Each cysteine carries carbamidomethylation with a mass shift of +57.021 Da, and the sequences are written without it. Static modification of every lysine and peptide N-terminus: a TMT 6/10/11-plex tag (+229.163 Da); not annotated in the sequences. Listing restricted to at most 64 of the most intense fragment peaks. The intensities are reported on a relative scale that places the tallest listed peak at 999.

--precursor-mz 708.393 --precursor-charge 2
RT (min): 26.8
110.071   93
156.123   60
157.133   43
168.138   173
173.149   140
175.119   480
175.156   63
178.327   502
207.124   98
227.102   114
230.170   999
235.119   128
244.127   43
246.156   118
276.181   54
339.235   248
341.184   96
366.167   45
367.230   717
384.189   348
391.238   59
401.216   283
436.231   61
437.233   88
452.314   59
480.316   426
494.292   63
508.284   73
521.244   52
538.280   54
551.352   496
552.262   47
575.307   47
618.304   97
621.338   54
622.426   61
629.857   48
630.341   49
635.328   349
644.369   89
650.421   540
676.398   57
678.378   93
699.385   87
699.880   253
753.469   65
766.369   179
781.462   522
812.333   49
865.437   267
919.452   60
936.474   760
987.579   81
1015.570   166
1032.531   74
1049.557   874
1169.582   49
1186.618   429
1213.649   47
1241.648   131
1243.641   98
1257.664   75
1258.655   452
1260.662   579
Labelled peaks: {"175.119": "y1 +R", "401.216": "y3 +PE", "538.280": "y4 +H", "635.328": "y5 +P", "766.369": "y6 +M", "865.437": "y7 +V", "936.474": "y8 +A", "1049.557": "y9 +L", "367.230": "b1 +H", "480.316": "b2 +L", "551.352": "b3 +A", "650.421": "b4 +V", "781.462": "b5 +M", "391.238": "b5++", "1015.570": "b7 +PH", "621.338": "b9++ +PE", "384.189": "y3-NH3", "521.244": "y4-NH3", "618.304": "y5-NH3", "919.452": "y8-NH3", "1032.531": "y9-NH3", "339.235": "a1", "622.426": "a4", "753.469": "a5", "987.579": "a7", "699.385": "prec-H2O++", "699.880": "prec-NH3++", "207.124": "int PH-CO", "227.102": "int PE", "235.119": "int PH", "110.071": "imm. H", "230.170": "tag ion"}
First choice: HLAVMPHPER
Confidence in the match: firm
Modified residues: only the fixed ones
Elemental formula: C60[13C]4H103N18[15N]O15S
Explained intensity: 69%
Bonds covered: 8 of 9
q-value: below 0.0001
Protein: Phosphoribosylformylglycinamidine synthase (PFAS, O15067)
Residues: 1291-1300
Protein's organism: Homo sapiens

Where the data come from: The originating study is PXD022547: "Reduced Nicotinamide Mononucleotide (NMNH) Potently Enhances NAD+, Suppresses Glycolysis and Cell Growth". Species: Homo sapiens. The sample: material: cultured cells. Cleavage enzyme: trypsin. How were the spectra acquired? On Orbitrap Fusion Lumos, using HCD.